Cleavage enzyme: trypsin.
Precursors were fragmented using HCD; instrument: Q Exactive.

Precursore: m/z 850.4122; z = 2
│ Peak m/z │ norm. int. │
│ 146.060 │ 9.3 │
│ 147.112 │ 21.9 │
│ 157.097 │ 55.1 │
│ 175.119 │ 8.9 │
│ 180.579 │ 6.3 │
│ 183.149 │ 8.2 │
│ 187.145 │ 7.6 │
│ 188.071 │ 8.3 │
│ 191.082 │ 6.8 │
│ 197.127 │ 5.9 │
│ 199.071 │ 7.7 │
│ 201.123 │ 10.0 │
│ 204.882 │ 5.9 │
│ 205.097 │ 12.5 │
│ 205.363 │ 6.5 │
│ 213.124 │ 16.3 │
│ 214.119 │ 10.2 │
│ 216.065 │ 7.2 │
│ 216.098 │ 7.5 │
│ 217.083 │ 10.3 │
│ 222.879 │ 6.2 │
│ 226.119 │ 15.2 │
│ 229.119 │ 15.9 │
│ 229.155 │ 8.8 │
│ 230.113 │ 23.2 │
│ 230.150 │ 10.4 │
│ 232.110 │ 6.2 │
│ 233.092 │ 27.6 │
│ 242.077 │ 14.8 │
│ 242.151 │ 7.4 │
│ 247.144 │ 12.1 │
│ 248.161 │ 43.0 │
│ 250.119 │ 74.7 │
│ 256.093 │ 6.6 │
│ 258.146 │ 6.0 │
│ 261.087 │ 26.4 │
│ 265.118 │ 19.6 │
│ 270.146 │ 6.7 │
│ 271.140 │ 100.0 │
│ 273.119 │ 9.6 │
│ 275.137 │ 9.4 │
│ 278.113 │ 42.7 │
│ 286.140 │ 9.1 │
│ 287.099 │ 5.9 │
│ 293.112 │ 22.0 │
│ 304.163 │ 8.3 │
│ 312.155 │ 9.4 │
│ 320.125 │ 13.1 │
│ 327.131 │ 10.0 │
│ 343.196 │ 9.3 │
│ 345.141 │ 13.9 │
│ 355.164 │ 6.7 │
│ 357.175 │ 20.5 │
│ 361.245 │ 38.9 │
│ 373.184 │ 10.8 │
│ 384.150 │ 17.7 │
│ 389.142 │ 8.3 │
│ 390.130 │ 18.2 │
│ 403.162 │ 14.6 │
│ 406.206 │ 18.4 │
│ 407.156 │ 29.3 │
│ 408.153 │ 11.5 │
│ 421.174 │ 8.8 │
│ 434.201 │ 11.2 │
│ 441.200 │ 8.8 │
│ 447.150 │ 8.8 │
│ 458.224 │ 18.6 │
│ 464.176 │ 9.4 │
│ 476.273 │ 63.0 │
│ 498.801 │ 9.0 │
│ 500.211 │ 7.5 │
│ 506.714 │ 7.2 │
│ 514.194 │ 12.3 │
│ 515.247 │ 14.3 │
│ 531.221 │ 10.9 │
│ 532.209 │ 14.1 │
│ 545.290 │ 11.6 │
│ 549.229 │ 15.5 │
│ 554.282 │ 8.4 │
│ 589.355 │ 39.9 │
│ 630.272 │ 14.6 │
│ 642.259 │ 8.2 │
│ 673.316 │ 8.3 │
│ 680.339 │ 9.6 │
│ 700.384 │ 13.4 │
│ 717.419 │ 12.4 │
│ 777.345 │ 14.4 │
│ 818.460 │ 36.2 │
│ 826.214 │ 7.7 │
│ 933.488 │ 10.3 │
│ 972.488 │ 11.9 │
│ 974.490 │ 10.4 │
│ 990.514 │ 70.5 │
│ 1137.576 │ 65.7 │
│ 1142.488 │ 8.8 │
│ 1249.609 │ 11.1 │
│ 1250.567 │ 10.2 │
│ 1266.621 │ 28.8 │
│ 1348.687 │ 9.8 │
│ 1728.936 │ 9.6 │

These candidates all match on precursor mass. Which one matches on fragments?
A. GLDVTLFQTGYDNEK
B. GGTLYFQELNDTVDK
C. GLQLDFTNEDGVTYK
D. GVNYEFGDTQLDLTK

The answer is D.

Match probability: 0.99
Peak identities: y1 = 147.112, b2 = 157.097, y2-H2O = 230.150, y2 = 248.161, b3 = 271.140, int FGD = 320.125, int DTQ-H2O = 327.131, int TQL = 343.196, int DTQ = 345.141, int QLD = 357.175, y3 = 361.245, int NYE-H2O = 389.142, a4 = 406.206, int NYE = 407.156, int FGDT = 421.174, b4 = 434.201, int DTQL = 458.224, y4 = 476.273, y5 = 589.355, y6-NH3 = 700.384, y6 = 717.419, y7 = 818.460, y8 = 933.488, y9-H2O = 972.488, y9 = 990.514, y10 = 1137.576, y11-NH3 = 1249.609, y11 = 1266.621